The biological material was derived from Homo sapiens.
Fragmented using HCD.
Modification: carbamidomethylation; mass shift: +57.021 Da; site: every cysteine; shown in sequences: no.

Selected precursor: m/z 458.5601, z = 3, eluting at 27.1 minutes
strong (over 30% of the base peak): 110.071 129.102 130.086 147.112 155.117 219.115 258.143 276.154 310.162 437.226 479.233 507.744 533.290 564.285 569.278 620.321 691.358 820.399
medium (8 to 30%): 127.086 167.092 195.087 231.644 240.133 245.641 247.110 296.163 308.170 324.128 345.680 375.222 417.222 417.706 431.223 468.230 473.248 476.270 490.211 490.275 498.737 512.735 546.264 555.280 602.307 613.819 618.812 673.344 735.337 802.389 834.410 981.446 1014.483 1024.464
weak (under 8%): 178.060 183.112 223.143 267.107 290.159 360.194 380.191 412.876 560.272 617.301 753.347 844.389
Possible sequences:
1) M[+15.9949]VLGHEASGTVEK (very high)
Chemical formula: C57H96N16O21S | Calculated monoisotopic mass: 1372.6657 Da | Bonds covered: 12 of 12 | Source protein: Sorbitol dehydrogenase (SORD, Q00796) | Protein's organism: Homo sapiens | Measured neutral mass: 1372.658 Da | Residues whose order the peaks leave open: none
What each peak is: 110.071: immonium H, 129.102: y1-H2O, 130.086: y1-NH3, 147.112: y1, 167.092: int GH-CO, 183.112: b2-CH4SO, 195.087: int GH, 219.115: a2, 247.110: b2, 258.143: y2-H2O, 267.107: int HE, 276.154: y2, 308.170: int LGH, 324.128: int GHE, 360.194: b3, 375.222: y3, 437.226: precursor-CH4SO+++, 476.270: y4, 479.233: y9++, 490.275: b5-CH4SO, 498.737: y10-H2O++, 507.744: y10++, 533.290: y5, 555.280: y11-H2O++, 564.285: y11++, 602.307: y6-H2O, 613.819: y12++, 620.321: y6, 673.344: y7-H2O, 691.358: y7, 802.389: y8-H2O, 820.399: y8, 834.410: b9-CH4SO, 981.446: b10-H2O, 1014.483: y10